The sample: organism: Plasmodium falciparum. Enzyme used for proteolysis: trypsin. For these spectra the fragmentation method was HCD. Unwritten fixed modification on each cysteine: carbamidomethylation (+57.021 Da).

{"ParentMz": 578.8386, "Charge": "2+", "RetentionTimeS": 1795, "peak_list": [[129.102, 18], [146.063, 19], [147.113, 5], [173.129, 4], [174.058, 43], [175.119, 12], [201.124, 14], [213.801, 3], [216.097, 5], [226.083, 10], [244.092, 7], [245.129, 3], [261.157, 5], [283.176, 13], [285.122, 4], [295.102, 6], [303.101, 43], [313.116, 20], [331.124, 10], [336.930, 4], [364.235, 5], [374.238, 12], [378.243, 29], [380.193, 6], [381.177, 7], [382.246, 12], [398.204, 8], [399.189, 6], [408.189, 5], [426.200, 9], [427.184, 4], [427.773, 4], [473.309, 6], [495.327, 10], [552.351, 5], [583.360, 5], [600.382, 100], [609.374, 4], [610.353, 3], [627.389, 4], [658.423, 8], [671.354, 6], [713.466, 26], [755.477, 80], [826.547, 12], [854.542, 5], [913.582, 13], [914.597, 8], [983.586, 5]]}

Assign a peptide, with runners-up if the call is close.
ENSLLPSLKR
How sure: secure, 99%

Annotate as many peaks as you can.
175.119: y1, 216.097: a2, 226.083: b2-H2O, 244.092: b2, 313.116: b3-H2O, 331.124: b3, 426.200: b4-H2O, 427.184: b4-NH3, 583.360: y5-NH3, 600.382: y5, 713.466: y6, 826.547: y7, 913.582: y8

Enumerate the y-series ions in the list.
y1, y5, y6, y7 and y8.

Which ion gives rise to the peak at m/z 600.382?
The peak at m/z 600.382 is the ion y5, which here means the last 5 residues (PSLKR), charge 1+.

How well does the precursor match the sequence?
Calculated m/z 578.8379 implies an error of +1.3 ppm.

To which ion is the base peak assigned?
m/z 600.382 = y5; the last 5 residues (PSLKR), charge 1+.